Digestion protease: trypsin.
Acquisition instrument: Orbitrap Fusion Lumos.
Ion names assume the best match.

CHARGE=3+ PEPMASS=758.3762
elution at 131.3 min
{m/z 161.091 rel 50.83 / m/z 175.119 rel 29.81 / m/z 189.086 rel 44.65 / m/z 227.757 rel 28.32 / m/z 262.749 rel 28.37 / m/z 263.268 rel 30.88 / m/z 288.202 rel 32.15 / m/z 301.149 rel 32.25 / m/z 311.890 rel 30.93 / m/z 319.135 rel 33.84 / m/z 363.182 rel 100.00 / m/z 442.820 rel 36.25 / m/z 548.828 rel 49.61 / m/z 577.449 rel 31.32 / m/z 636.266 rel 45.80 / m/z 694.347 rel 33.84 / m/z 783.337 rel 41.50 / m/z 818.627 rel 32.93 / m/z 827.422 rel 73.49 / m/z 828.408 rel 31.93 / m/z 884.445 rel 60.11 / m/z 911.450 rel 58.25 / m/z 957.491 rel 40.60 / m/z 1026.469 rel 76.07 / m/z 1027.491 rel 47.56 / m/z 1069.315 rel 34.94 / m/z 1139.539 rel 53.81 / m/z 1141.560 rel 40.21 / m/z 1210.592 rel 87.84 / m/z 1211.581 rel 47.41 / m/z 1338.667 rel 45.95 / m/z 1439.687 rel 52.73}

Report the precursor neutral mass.
It is 2272.107 Da, since (m/z − 1.00728) × 3 gives that value.

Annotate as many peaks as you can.
y1 = 175.119, y3 = 363.182, y6 = 636.266, y7 = 783.337, y8 = 911.450, y9 = 1026.469, y10 = 1139.539, y11 = 1210.592, y12 = 1338.667, y13 = 1439.687, y15^2 = 827.422, y17^2 = 957.491, b2 = 189.086, a2 = 161.091, int TQA = 301.149

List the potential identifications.
STGNFLTLTQAIDKFSADGMR
Posterior probability: 99%

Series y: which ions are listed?
y1, y3, y6, y7, y8, y9, y10, y11, y12, y13, y15 and y17.

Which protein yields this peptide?
Leucine--tRNA ligase, cytoplasmic (LARS1, Q9P2J5), residues 720 to 740.

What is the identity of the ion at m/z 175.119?
m/z 175.119, ion y1, the last residue (R), charge 1+.

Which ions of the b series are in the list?
b2.